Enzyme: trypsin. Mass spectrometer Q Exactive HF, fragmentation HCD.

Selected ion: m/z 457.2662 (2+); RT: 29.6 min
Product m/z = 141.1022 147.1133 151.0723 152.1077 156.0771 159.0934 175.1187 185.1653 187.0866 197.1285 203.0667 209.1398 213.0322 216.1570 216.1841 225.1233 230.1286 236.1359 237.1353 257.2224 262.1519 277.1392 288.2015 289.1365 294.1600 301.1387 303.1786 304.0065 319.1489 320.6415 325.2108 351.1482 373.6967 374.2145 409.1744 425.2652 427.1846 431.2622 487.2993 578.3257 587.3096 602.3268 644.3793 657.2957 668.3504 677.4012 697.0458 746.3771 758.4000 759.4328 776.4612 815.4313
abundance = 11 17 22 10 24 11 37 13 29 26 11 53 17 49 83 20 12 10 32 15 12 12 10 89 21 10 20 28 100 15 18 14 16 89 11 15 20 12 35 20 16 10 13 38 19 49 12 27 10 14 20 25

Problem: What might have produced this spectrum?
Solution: HVVFGQVK
Confidence in the match: secure

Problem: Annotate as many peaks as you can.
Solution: a2 = 209.1398 | y6 = 677.4012 | b2 = 237.1353 | y7 = 776.4612 | y5 = 578.3257 | b6 = 668.3504 | y1 = 147.1133 | y7-NH3 = 759.4328 | y4 = 431.2622

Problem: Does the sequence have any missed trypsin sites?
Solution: Count: 0.

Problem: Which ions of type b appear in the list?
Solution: b2 and b6.